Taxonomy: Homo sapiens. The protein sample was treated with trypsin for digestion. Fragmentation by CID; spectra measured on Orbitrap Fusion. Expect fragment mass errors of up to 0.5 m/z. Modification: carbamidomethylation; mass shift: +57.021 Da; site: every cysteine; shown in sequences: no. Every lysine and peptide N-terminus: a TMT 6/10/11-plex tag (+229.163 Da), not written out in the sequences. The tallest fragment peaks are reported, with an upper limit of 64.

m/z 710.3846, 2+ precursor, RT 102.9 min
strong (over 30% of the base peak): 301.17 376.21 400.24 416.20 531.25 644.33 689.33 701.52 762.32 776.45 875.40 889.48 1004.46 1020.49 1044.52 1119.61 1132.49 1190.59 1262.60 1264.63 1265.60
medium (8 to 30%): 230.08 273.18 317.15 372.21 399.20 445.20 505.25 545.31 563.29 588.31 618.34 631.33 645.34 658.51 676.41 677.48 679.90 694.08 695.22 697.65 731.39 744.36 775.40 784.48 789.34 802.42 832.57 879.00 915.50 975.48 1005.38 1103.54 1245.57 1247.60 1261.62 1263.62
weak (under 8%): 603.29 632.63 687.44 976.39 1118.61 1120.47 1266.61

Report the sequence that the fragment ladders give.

A precursor at m/z 710.3846 with charge 2+ means a neutral mass of 1418.755 Da.

The y ladder begins at 19.018 (water plus a proton) and is read from the C-terminus:
y(n) 416.20: +397.18 = an unassigned stretch
y(n) 545.31: +129.11 = E
y(n) 789.34: +244.03 = a gap, perhaps D + E, or F + P, or L/I + M, or M(+15.99) + P
y(n) 975.48: +186.14 = W
y(n) 1103.54: +128.06 = Q
Gap between the last y ion and the whole peptide (MH+): 316.22 = S with the terminal +229.16

The b ladder begins at 1.007 (a proton) and is read from the N-terminus:
b1 317.15: +316.14 = S with the terminal +229.16
b2 445.20: +128.05 = Q
b3 631.33: +186.13 = W
b4 762.32: +130.99 = M
b5 875.40: +113.08 = L/I
b6 1004.46: +129.06 = E
b7 1132.49: +128.03 = Q
b8 1245.57: +113.08 = L/I
What is left from the last b ion to MH+ less water: 156.18 = R

Answer: the peptide is SQWMLEQLR, with calculated mass 1418.754 Da. These steps cannot tell L from I.

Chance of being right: 0.99
Peak identities:
y3+	416.20
y4+	545.31
y4++	273.18
y6+	789.34
y7+	975.48
y8+	1103.54
b1+	317.15
b2+	445.20
b3+	631.33
b4+	762.32
b5+	875.40
b6+	1004.46
b7+	1132.49
b8+	1245.57
y3-NH3+	399.20
b4-H2O+	744.36
a3+	603.29
precursor-H2O++	701.52
y7+ isotope	976.39
b6+ isotope	1005.38